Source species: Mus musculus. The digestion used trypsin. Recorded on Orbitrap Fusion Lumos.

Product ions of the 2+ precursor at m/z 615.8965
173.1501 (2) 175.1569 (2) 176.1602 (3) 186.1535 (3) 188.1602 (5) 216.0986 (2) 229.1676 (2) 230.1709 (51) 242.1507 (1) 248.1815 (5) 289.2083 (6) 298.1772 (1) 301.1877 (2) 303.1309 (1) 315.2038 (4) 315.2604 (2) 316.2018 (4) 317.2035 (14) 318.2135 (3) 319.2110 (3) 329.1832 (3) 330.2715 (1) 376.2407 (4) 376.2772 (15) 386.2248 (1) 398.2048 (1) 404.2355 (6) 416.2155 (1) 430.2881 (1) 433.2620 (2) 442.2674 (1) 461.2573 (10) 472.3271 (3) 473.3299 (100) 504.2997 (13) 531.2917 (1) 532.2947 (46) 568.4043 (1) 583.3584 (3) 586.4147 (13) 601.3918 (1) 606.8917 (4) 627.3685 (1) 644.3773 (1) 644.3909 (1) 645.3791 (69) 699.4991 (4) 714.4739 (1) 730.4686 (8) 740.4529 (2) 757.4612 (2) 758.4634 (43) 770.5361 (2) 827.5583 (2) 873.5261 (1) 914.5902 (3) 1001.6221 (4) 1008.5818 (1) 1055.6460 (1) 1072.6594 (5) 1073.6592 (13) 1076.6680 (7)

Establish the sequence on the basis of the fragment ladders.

Converting the precursor at m/z 615.8965 (2+) to neutral mass gives 1229.778 Da.

y ladder, read from the C-terminal end, beginning with water plus a proton (19.018):
y1 376.2772: +357.2594 = K(+229.16)
y2 473.3299: +97.0527 = P
y3 586.4147: +113.0848 = L/I
y4 699.4991: +113.0844 = L/I
y5 770.5361: +71.0370 = A
y6 827.5583: +57.0222 = G
y7 914.5902: +87.0319 = S
Last y ion to MH+: 316.20 = S with the terminal +229.16

For the b series, read from the N-terminus and start from a proton (1.007):
b1 317.2035: +316.1962 = S with the terminal +229.16
b2 404.2355: +87.0320 = S
b3 461.2573: +57.0218 = G
b4 532.2947: +71.0374 = A
b5 645.3791: +113.0844 = L/I
b6 758.4634: +113.0843 = L/I
Between the last b ion and the whole peptide (MH+ - H2O): 454.31 = a gap, perhaps K(+229.16) + P

The matched peptide reads [TMT6plex]-SSGALLPK[TMT6plex] and has a calculated mass of 1229.775 Da. These steps cannot tell L from I.

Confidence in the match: secure
Annotated peaks:
internal SGA 216.0986
tag ion 230.1709
internal GAL 242.1507
a1 289.2083
b1 317.2035
internal SGAL 329.1832
a2 376.2407
y1 376.2772
b2-H2O 386.2248
b2 404.2355
a3 433.2620
b3 461.2573
y2 473.3299
a4 504.2997
b4 532.2947
y3-H2O 568.4043
y3 586.4147
p-H2O(2+) 606.8917
b5-H2O 627.3685
b5 645.3791
y4 699.4991
a6 730.4686
b6-H2O 740.4529
b6 758.4634
y5 770.5361
y6 827.5583
y7 914.5902